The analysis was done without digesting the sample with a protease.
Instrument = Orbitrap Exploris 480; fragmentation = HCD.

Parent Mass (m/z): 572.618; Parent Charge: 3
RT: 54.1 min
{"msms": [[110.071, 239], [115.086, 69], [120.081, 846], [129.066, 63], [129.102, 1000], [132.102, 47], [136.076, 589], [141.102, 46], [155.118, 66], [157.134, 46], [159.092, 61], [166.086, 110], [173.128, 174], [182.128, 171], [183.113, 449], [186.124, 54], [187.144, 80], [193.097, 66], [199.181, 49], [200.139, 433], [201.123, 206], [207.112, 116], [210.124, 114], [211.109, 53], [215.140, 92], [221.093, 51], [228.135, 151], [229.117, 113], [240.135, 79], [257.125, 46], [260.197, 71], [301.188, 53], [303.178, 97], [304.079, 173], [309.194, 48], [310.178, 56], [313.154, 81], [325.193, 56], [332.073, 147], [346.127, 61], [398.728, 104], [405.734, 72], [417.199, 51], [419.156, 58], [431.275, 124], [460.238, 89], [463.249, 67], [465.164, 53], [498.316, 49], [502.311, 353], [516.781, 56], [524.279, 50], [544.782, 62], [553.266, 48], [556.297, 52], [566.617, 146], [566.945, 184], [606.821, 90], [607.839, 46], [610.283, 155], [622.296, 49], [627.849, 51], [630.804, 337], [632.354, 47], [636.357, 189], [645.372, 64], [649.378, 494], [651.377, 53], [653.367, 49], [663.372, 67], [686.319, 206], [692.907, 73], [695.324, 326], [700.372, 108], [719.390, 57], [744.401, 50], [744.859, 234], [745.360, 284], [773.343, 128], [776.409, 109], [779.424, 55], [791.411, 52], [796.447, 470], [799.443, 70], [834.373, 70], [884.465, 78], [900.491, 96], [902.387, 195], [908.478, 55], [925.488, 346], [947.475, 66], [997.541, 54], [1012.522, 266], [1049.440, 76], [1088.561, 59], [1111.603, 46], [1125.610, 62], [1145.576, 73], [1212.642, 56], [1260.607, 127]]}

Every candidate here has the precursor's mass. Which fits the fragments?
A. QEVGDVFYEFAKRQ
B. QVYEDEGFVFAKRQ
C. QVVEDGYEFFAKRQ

The answer is C.

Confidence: 99%
Ion assignments: imm F at 120.081, imm Y at 136.076, y5 at 649.378, y6 at 796.447, a2 at 200.139, y4 at 502.311, y7 at 925.488, y10(2+) at 630.804, y11(2+) at 695.324, y12(2+) iso1 at 745.360, y12(2+) at 744.859, y11-18(2+) at 686.319, int. VE-28 at 201.123, b8-18 at 902.387, prec-17(3+) at 566.945, b6-18 at 610.283, b2 at 228.135, prec-18(3+) at 566.617, b7-18 at 773.343, y10 at 1260.607, y3 at 431.275, b2-18 at 210.124, int. VE at 229.117, y6(2+) at 398.728, y2 at 303.178, y9 at 1145.576, y7(2+) at 463.249, int. GY-28 at 193.097, y1-18 at 129.066, y8(2+) at 544.782, y8 at 1088.561, y5(2+) at 325.193, b3-17 at 310.178, y6-17 at 779.424, b2-17 at 211.109, int. EDGY at 465.164, int. GY at 221.093, y10-17(2+) at 622.296, b3-18 at 309.194, b5-18 at 553.266, y5-17 at 632.354